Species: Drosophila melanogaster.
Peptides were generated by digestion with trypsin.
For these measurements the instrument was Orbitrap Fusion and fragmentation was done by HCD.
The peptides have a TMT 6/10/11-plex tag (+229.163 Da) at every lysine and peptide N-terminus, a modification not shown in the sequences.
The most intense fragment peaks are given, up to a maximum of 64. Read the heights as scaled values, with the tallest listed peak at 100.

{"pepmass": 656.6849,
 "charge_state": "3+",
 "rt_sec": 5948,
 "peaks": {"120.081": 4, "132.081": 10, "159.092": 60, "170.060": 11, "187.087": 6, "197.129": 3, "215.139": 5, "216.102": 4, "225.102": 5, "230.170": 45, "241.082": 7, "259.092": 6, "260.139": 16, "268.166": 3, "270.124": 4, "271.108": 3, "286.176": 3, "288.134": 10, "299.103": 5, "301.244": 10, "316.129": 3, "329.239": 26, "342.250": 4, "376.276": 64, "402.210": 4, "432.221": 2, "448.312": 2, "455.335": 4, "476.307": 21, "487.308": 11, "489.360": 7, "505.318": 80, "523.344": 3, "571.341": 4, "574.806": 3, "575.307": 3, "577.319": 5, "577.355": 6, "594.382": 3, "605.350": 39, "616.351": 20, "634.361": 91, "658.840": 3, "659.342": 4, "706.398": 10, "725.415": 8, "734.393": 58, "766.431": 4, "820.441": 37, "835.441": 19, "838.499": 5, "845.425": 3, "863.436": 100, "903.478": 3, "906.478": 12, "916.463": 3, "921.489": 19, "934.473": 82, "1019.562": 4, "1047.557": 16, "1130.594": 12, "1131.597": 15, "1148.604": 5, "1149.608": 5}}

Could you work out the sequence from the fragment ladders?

Precursor m/z 656.6849 at 3+ works out to 1967.033 Da neutral mass.

y series, C-terminal end first, starting from the mass of water plus a proton (19.018):
y1 376.276: +357.258 = K(+229.16)
y2 505.318: +129.042 = E
y3 634.361: +129.043 = E
y4 820.441: +186.080 = W
y5 921.489: +101.048 = T
Subtracting the last y ion from MH+: 1046.55 = unidentified residues

The b series goes from the N-terminus, and its starting value is a proton (1.007):
b1 329.239: +328.232 = V with the terminal +229.16
b2 476.307: +147.068 = F
b3 605.350: +129.043 = E
b4 734.393: +129.043 = E
b5 863.436: +129.043 = E
b6 934.473: +71.037 = A
b7 1047.557: +113.084 = L/I
b8 1148.604: +101.047 = T

Assigned peptide VFEEEALTWEEK, theoretical mass 1967.029 Da. The masses do not tell L from I, so that choice is not read from the ladders.

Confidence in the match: very high, 99%
Fragment assignments:
- 376.276: y1
- 505.318: y2
- 634.361: y3
- 820.441: y4
- 921.489: y5
- 329.239: b1
- 476.307: b2
- 605.350: b3
- 734.393: b4
- 863.436: b5
- 934.473: b6
- 1047.557: b7
- 1148.604: b8
- 487.308: y2-H2O
- 616.351: y3-H2O
- 402.210: y4-NH3++
- 903.478: y5-H2O
- 845.425: b5-H2O
- 916.463: b6-H2O
- 1130.594: b8-H2O
- 301.244: a1
- 448.312: a2
- 577.355: a3
- 706.398: a4
- 835.441: a5
- 906.478: a6
- 1019.562: a7
- 197.129: internal LT-H2O
- 215.139: internal LT
- 241.082: internal EE-H2O
- 259.092: internal EE
- 260.139: internal TW-CO
- 268.166: internal ALT-H2O
- 270.124: internal TW-H2O
- 286.176: internal ALT
- 288.134: internal TW
- 316.129: internal WE
- 120.081: imm(F)
- 159.092: imm(W)
- 230.170: tag ion
- 1131.597: b8-H2O isotope
- 1149.608: b8 isotope